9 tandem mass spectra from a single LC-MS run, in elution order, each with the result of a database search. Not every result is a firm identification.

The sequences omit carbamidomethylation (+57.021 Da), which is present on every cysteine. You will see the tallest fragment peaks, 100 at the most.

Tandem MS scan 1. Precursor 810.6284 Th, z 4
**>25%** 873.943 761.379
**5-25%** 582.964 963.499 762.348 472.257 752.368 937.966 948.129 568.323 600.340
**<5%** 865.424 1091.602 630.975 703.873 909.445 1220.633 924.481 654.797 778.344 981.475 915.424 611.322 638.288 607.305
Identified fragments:
* 472.257 = y4
* 600.340 = y5 +K
* 963.499 = y8 +PHE
* 1091.602 = y9 +K
* 1220.633 = y10 +E
* 703.873 = y12 2+ +SV
* 873.943 = y15 2+ +PEN
* 582.964 = y15 3+
* 909.445 = y16 2+ +A
* 937.966 = y17 2+ +G
* 752.368 = y13-NH3 2+
* 865.424 = y15-NH3 2+
Peptide call: SNVVS[Phospho]PTKNEDNGAPENSVEKPHEKPEAR
Conf.: possible
Alternatives: S[Phospho]NVVSPTKNEDNGAPENSVEKPHEKPEAR, unlikely; SNVVSPT[Phospho]KNEDNGAPENSVEKPHEKPEAR, unlikely
Positional isomers that this scan does not fully resolve.

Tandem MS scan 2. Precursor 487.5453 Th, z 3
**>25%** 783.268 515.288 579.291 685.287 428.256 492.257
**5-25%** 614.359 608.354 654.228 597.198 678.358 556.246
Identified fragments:
* 492.257 = y4
* 579.291 = y5 +S
* 678.358 = y6 +V
* 597.198 = b5
* 654.228 = b6 +G
* 783.268 = b7 +E
* 614.359 = y6-CH4SO
* 556.246 = b6-H3PO4
* 685.287 = b7-H3PO4
Peptide call: SRS[Phospho]GEGEVSGLM[Oxidation]R
Conf.: likely
Alternatives: S[Phospho]RSGEGEVSGLM[Oxidation]R, unlikely
Positional isomers that this scan does not fully resolve.

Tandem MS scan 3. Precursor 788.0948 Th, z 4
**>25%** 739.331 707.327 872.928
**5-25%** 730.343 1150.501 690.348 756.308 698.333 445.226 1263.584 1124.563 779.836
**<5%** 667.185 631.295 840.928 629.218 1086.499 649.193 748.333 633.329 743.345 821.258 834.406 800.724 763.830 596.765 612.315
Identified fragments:
* 834.406 = y7
* 1150.501 = y11
* 1263.584 = y12 +I
* 872.928 = y17 2+
* 667.185 = b6
* 821.258 = b8 +PG
* 1086.499 = y11-CH4SO
* 840.928 = y17-CH4SO 2+
* 649.193 = b6-H2O
Peptide call: SHMSGS[Phospho]PGPGGSNTAPSTPVIGGSDKPGM[Oxidation]EEK
Conf.: unlikely
Alternatives: S[Phospho]HMSGSPGPGGSNTAPSTPVIGGSDKPGM[Oxidation]EEK, unlikely; SHMS[Phospho]GSPGPGGSNTAPSTPVIGGSDKPGM[Oxidation]EEK, unlikely
Positional isomers that this scan does not fully resolve.

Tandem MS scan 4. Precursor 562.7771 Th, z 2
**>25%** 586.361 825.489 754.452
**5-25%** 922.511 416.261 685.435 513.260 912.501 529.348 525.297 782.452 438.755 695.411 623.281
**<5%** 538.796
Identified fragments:
* 416.261 = y3 +IQR
* 529.348 = y4 +I
* 586.361 = y5 +G
* 685.435 = y6 +V
* 754.452 = y7-H3PO4
* 825.489 = y8-H3PO4
Peptide call: NSAS[Phospho]VGIIQR
Conf.: confident
Alternatives: none

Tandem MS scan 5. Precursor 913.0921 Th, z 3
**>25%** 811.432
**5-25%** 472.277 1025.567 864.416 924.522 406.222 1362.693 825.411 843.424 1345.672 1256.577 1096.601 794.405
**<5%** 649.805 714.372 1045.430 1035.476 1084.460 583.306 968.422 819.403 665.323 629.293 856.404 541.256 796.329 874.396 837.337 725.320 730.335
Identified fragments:
* 472.277 = y4
* 714.372 = y6 +NQ
* 811.432 = y7 +P
* 406.222 = y7 2+
* 924.522 = y8 +L
* 1025.567 = y9 +T
* 1096.601 = y10 +A
* 629.293 = b6
* 730.335 = b7 +T
* 843.424 = b8 +L
* 583.306 = y5-NH3
* 794.405 = y7-NH3
* 825.411 = b8-H2O
* 665.323 = int. PNQPVE
Peptide call: GQVSQETLSEEAS[Phospho]SQATLPNQPVEK
Conf.: possible
Alternatives: GQVSQETLSEEASS[Phospho]QATLPNQPVEK, unlikely; GQVSQETLS[Phospho]EEASSQATLPNQPVEK, unlikely
Positional isomers that this scan does not fully resolve.

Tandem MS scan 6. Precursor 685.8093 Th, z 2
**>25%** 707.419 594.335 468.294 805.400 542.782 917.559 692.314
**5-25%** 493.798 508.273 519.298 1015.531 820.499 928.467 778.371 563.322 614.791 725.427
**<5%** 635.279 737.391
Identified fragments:
* 468.294 = y4
* 692.314 = y6 +GS[Phospho]
* 805.400 = y7 +I
* 1015.531 = y9 +PI
* 508.273 = y9 2+
* 594.335 = y6-H3PO4
* 707.419 = y7-H3PO4
* 820.499 = y8-H3PO4
* 917.559 = y9-H3PO4
* 542.782 = y10-H3PO4 2+
Peptide call: STS[Phospho]PIIGS[Phospho]PPVR
Conf.: probable
Alternatives: none

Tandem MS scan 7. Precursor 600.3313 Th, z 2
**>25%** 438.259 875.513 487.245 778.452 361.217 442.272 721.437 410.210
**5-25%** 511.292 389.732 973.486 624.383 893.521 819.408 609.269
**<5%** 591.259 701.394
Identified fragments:
* 442.272 = y4
* 609.269 = y5 +S[Phospho]
* 819.408 = y7 +PL
* 410.210 = y7 2+
* 973.486 = y9 +PG
* 487.245 = y9 2+
* 511.292 = y5-H3PO4
* 591.259 = y5-H2O
* 624.383 = y6-H3PO4
* 721.437 = y7-H3PO4
* 361.217 = y7-H3PO4 2+
* 778.452 = y8-H3PO4
* 389.732 = y8-H3PO4 2+
* 875.513 = y9-H3PO4
* 438.259 = y9-H3PO4 2+
Peptide call: LIPGPLS[Phospho]PVAR
Conf.: confident
Alternatives: none
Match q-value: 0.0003

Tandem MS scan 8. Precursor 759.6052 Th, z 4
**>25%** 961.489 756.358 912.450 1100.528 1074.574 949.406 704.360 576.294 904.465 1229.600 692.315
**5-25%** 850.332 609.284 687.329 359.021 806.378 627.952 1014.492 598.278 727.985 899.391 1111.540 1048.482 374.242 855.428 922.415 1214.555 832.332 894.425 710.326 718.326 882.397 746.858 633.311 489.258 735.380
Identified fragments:
* 374.242 = y3 +LNK
* 489.258 = y4 +D
* 576.294 = y5 +S
* 704.360 = y6 +Q
* 904.465 = y8 +SL
* 961.489 = y9 +G
* 1074.574 = y10 +L
* 687.329 = y6-NH3
* 899.391 = b19-NH3 2+
* 598.278 = int. PGSQLD
Peptide call: TGSSS[Phospho]PPGGPPKPGSQLDSM[Oxidation]LGSLQSDLNK
Conf.: unlikely
Alternatives: TGSSSPPGGPPKPGS[Phospho]QLDSM[Oxidation]LGSLQSDLNK, unlikely; TGSS[Phospho]SPPGGPPKPGSQLDSM[Oxidation]LGSLQSDLNK, unlikely; TGS[Phospho]SSPPGGPPKPGSQLDSM[Oxidation]LGSLQSDLNK, unlikely
Positional isomers that this scan does not fully resolve.

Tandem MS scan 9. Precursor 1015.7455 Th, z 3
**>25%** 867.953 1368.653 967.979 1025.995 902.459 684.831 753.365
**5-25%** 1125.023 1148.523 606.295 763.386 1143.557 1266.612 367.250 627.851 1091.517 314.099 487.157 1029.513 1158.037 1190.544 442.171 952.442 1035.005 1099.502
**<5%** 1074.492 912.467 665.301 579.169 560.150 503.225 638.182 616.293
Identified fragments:
* 606.295 = y5
* 753.365 = y6 +F
* 1029.513 = y8 +YL
* 1143.557 = y9 +N
* 867.953 = y14 2+
* 1074.492 = y17 2+ +DMS[Phospho]
* 487.157 = b4-H2O
* 503.225 = int. PQNY
* 763.386 = int. PQNYLF
Peptide call: [Acetyl]-MEDSM[Oxidation]DMDMS[Phospho]PLRPQNYLFGCELK
Conf.: possible
Alternatives: [Acetyl]-MEDSMDM[Oxidation]DMS[Phospho]PLRPQNYLFGCELK, unlikely; [Acetyl]-M[Oxidation]EDSMDMDMS[Phospho]PLRPQNYLFGCELK, unlikely
Positional isomers that this scan does not fully resolve.

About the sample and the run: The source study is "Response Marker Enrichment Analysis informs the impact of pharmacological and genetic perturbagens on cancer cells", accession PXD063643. Sample species: Homo sapiens. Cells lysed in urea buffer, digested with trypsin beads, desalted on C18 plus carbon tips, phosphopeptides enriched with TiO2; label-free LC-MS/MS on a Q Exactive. The peptides result from digestion with trypsin. Instrument used: Q Exactive.